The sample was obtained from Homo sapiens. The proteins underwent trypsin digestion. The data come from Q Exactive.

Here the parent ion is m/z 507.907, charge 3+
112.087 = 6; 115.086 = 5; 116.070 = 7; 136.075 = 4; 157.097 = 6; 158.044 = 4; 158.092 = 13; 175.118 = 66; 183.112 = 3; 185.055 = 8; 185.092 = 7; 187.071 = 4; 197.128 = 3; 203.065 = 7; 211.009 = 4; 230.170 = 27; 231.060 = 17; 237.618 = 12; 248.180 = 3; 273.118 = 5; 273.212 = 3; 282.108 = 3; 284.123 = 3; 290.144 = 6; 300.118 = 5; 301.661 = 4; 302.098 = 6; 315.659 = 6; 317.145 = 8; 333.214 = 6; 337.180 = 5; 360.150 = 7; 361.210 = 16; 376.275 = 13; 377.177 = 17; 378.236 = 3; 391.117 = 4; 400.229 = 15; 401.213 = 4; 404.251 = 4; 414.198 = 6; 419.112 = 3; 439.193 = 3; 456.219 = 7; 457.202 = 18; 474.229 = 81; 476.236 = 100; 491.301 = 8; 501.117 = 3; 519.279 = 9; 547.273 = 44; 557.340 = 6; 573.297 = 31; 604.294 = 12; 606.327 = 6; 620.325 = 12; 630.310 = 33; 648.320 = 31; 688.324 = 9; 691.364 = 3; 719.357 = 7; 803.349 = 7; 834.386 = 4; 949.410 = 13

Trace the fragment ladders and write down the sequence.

Precursor m/z 507.907, charge 3+, neutral mass 1520.699 Da.

Beginning at water plus a proton (19.018), read the y ions from the C-terminus:
y1 175.118: +156.100 = R
y2 290.144: +115.026 = D
y3 377.177: +87.033 = S
y4 474.229: +97.052 = P
y5 573.297: +99.068 = V
y6 688.324: +115.027 = D
y7 803.349: +115.025 = perhaps D
From the last y ion to the whole peptide (MH+): 718.36 = an unassigned stretch

b ladder, read from the N-terminal end, beginning with a proton (1.007):
b1 361.210: +360.203 = M with the terminal +229.16
b2 476.236: +115.026 = D
b3 547.273: +71.037 = A
b4 648.320: +101.047 = T
b5 719.357: +71.037 = A
b6 834.386: +115.029 = perhaps D
b7 949.410: +115.024 = D

From these steps alone: (+229.16)-MDATA<gap 115.029>DVPSDR.

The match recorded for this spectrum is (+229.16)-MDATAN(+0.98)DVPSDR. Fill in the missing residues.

- N(+0.98): calculated 115.027, observed 115.029
Calculated mass 1520.698 Da; observed 1520.699 Da.

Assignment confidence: 99%
Interpreted peaks: imm. R-NH3 (112.09), internal PS-CO (157.10), y1-NH3 (158.09), y1 (175.12), internal SD-H2O (185.06), internal PS (185.09), internal DA (187.07), internal VP (197.13), internal SD (203.07), cleaved tag (230.17), internal N(+0.98)D (231.06), y4++ (237.62), y2-NH3 (273.12), internal PSD-H2O (282.11), y2 (290.14), internal PSD (300.12), internal AN(+0.98)D (302.10), a1 (333.21), y3-NH3 (360.15), b1 (361.21), y3 (377.18), y4-H2O (456.22), y4-NH3 (457.20), y4 (474.23), b2 (476.24), a3 (519.28), b3 (547.27), y5 (573.30), a4 (620.33), b4-H2O (630.31), b4 (648.32), y6 (688.32), a5 (691.36), b5 (719.36), y7 (803.35), b6 (834.39), b7 (949.41)